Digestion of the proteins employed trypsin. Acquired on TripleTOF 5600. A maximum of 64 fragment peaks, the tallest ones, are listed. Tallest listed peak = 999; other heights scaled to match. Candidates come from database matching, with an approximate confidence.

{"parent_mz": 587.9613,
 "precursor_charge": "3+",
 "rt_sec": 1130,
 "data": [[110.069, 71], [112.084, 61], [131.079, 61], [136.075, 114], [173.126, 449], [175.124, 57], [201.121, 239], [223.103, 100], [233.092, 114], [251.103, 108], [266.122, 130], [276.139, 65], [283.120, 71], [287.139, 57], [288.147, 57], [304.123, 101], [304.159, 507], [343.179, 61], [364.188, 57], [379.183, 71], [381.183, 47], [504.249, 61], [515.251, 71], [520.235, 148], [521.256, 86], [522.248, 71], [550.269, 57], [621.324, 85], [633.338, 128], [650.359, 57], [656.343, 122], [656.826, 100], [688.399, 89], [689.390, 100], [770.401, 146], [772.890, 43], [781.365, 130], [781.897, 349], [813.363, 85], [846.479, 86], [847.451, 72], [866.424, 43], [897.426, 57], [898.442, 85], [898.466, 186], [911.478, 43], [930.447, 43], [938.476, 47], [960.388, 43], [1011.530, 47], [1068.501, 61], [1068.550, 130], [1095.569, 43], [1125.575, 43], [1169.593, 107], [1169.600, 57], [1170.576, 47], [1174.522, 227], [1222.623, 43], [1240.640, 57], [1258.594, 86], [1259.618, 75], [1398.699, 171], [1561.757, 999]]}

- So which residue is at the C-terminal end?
  Arginine (R).

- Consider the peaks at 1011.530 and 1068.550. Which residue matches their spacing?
  That is a gap of 57.020, so it matches glycine (G) (residue mass 57.021).

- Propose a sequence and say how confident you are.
  1) TVYSAATGLGAHLTDER, probability 0.99

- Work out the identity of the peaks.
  {"110.069": "Imm-H", "136.075": "Imm-Y", "173.126": "a2", "201.121": "b2", "233.092": "internal YS-H2O", "251.103": "internal YS", "287.139": "y2-NH3", "304.159": "y2", "364.188": "b3", "504.249": "b5-H2O", "520.235": "y4", "521.256": "y15+++", "522.248": "b5", "656.343": "y13++", "898.442": "y8", "1011.530": "y9", "1068.550": "y10", "1169.593": "y11", "1222.623": "y12-H2O", "1240.640": "y12", "1398.699": "y14", "1561.757": "y15"}